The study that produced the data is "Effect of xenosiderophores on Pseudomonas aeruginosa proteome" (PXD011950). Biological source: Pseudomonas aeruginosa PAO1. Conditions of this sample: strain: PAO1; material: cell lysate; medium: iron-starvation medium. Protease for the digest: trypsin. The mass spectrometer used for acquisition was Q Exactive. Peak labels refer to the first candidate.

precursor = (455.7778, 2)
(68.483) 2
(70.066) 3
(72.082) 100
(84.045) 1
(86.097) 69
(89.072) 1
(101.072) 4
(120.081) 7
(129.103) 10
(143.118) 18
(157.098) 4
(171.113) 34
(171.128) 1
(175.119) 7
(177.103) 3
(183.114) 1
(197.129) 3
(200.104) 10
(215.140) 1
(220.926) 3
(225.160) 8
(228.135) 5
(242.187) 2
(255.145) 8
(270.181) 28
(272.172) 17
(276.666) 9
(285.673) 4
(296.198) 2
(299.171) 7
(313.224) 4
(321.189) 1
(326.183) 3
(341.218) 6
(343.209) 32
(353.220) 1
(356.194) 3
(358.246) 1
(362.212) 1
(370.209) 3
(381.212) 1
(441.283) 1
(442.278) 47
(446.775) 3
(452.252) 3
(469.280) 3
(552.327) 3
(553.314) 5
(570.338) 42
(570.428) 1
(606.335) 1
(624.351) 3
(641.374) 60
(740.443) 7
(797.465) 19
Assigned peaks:
m/z 175.119: y1 +R
m/z 272.172: y2 +P
m/z 343.209: y3 +A
m/z 442.278: y4 +V
m/z 570.338: y5 +Q
m/z 285.673: y5++
m/z 641.374: y6 +A
m/z 321.189: y6++
m/z 740.443: y7 +V
m/z 797.465: y8 +G
m/z 171.113: b2 +LG
m/z 270.181: b3 +V
m/z 341.218: b4 +A
m/z 469.280: b5 +Q
m/z 255.145: y2-NH3
m/z 326.183: y3-NH3
m/z 553.314: y5-NH3
m/z 624.351: y6-NH3
m/z 362.212: y7-NH3++
m/z 452.252: b5-NH3
m/z 143.118: a2
m/z 242.187: a3
m/z 313.224: a4
m/z 441.283: a5
m/z 446.775: precursor-H2O++
m/z 129.103: int(GV-CO)
m/z 157.098: int(GV)
m/z 200.104: int(AQ)
m/z 228.135: int(QV)
m/z 299.171: int(VAQ)
m/z 356.194: int(GVAQ)
m/z 370.209: int(AQVA)
m/z 70.066: immonium P
m/z 72.082: immonium V
m/z 84.045: immonium Q-NH3
m/z 86.097: immonium L/I
m/z 101.072: immonium Q
Proposed peptide: LGVAQVAPR
Confidence: 0.99
Elemental formula: C40H71N13O11 | Calculated mass: 909.5396 Da | Intensity explained: 92% | Backbone bonds with an ion: 8 of 8 | Taxon: Pseudomonas aeruginosa | Neutral mass: 909.541 Da | Order not fixed by the main ion series: none